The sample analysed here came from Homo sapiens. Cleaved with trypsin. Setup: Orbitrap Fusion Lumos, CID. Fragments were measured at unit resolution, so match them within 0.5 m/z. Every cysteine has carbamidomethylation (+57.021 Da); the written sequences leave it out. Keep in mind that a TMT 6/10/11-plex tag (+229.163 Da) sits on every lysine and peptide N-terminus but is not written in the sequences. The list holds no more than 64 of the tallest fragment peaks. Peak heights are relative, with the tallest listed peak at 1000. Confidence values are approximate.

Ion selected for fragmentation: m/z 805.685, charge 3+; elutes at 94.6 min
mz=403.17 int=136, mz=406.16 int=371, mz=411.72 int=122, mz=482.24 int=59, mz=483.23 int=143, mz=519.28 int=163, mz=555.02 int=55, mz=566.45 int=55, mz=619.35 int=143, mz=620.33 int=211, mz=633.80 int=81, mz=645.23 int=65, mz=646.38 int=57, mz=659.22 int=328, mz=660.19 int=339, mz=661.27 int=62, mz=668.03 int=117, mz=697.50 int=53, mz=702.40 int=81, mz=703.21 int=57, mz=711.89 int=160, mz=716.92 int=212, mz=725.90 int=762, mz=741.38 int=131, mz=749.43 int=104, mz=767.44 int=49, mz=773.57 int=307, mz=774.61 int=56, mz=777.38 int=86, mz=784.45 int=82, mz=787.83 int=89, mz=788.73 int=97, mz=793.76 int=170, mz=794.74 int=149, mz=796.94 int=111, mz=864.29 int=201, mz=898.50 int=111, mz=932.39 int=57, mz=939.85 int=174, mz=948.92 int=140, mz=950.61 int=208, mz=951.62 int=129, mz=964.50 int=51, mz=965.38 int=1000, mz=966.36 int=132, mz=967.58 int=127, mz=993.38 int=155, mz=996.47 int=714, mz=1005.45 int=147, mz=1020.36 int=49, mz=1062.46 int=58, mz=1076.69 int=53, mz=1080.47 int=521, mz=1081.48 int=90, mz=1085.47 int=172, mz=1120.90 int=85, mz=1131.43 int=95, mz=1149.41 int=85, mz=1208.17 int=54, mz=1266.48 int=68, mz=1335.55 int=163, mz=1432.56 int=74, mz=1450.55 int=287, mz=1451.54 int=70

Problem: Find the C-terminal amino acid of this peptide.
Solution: Residue: arginine (R).

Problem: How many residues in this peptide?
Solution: A total of 17 residues.

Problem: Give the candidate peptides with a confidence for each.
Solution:
1) M(+15.99)QNWCPSWSEDETLCAR - 0.99

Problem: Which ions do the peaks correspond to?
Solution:
| m/z | ion |
|---|---|
| 403.17 | b4^2+ |
| 406.16 | y3 |
| 483.23 | b5^2+ |
| 519.28 | y4 |
| 619.35 | b3 |
| 620.33 | y5 |
| 633.80 | y10^2+ |
| 659.22 | b8-H2O^2+ |
| 711.89 | b9^2+ |
| 716.92 | y12-H2O^2+ |
| 725.90 | y12^2+ |
| 749.43 | y6 |
| 767.44 | b10-H2O^2+ |
| 777.38 | a4 |
| 796.94 | y13-H2O^2+ |
| 864.29 | y7 |
| 898.50 | b12^2+ |
| 939.85 | b13-H2O^2+ |
| 948.92 | b13^2+ |
| 965.38 | b5 |
| 966.36 | b5 isotope |
| 993.38 | y8 |
| 996.47 | b14-H2O^2+ |
| 1005.45 | b14^2+ |
| 1020.36 | y16^2+ |
| 1062.46 | b6 |
| 1080.47 | y9 |
| 1081.48 | y9 isotope |
| 1085.47 | b15^2+ |
| 1120.90 | b16^2+ |
| 1131.43 | b7-H2O |
| 1149.41 | b7 |
| 1266.48 | y10 |
| 1335.55 | b8 |
| 1432.56 | y12-H2O |
| 1450.55 | y12 |
| 1451.54 | y12 isotope |